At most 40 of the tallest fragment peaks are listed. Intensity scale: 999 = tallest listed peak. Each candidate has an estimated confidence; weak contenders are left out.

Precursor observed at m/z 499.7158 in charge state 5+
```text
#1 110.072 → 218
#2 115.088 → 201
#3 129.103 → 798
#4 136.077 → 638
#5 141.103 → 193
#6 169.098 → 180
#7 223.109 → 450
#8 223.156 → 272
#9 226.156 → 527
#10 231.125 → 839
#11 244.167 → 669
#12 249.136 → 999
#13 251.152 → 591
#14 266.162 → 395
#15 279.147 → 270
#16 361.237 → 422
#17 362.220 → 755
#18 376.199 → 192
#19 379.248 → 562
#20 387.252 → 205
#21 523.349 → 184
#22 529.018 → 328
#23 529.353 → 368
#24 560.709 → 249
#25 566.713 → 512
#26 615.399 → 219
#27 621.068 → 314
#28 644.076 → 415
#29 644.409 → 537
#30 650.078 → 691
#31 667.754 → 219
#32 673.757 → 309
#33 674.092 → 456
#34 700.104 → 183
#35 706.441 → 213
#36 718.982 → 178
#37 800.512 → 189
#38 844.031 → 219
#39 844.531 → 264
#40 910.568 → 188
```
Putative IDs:
- KHLPASYLYRVVLLRLKLSPK (probable)
Precursor error: +4.6 ppm
From protein: Raftlin-2 (RFTN2, Q52LD8)
Protein positions: 90-110
Protein's organism: Homo sapiens
Neutral mass: 2493.543 Da
Identified fragments: y2 +PK at 244.167 | y13^3 at 529.018 | y14^3 +L at 566.713 | y15^3 +Y at 621.068 | y16^3 +S at 650.078 | y17^3 +A at 673.757 | b2 +KH at 266.162 | b3 +L at 379.248 | y1-H2O at 129.103 | y2-H2O at 226.156 | b2-NH3 at 249.136 | b3-H2O at 361.237 | b3-NH3 at 362.220 | int PA-CO at 141.103 | int PA at 169.098 | int HL-CO at 223.156 | int HL at 251.152 | imm. H at 110.072 | imm. Y at 136.077 | y13^3 iso1 at 529.353 | y17^3 iso1 at 674.092

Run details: The sample was taken from Homo sapiens. Peptides were generated by digestion with trypsin. The technique used to fragment the peptides was HCD.